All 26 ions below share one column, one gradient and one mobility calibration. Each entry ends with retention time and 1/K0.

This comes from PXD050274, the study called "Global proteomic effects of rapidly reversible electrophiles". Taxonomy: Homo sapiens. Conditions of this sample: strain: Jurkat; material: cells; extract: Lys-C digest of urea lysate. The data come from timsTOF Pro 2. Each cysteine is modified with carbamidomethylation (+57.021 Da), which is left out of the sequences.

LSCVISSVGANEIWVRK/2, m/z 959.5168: 34.4 min, 1/K0 1.220
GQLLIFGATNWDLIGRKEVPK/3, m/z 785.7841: 41.2 min, 1/K0 1.016
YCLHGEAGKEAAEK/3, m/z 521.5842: 15.4 min, 1/K0 0.814
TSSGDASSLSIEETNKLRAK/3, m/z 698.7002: 23.6 min, 1/K0 0.976
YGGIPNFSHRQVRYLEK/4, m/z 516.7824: 25.8 min, 1/K0 0.825
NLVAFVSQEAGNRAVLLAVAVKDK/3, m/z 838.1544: 43.1 min, 1/K0 1.097
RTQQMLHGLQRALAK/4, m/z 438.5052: 22.5 min, 1/K0 0.725
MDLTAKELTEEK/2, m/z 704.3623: 26.0 min, 1/K0 1.045
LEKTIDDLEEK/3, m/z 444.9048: 22.8 min, 1/K0 0.776
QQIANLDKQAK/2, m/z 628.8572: 17.3 min, 1/K0 0.957
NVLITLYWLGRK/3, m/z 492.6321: 42.7 min, 1/K0 0.804
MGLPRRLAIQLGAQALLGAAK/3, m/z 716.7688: 39.3 min, 1/K0 0.934
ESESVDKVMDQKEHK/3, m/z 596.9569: 16.5 min, 1/K0 0.824
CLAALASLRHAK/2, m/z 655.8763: 24.5 min, 1/K0 1.017
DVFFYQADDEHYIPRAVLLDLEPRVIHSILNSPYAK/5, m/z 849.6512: 48.9 min, 1/K0 1.044
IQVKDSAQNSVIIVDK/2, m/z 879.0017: 26.2 min, 1/K0 1.118
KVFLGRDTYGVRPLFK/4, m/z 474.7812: 28.9 min, 1/K0 0.839
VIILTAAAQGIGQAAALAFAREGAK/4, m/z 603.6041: 48.7 min, 1/K0 0.923
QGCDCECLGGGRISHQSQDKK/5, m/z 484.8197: 15.2 min, 1/K0 0.763
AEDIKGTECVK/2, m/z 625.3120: 15.8 min, 1/K0 0.927
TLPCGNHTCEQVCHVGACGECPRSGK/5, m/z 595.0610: 18.8 min, 1/K0 0.882
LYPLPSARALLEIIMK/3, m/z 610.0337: 52.2 min, 1/K0 0.905
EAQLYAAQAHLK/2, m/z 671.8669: 23.2 min, 1/K0 1.019
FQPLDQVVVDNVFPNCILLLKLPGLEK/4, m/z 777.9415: 53.9 min, 1/K0 1.012
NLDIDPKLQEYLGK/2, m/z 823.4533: 35.8 min, 1/K0 1.109
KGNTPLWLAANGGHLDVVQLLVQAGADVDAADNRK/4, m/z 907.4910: 47.8 min, 1/K0 1.141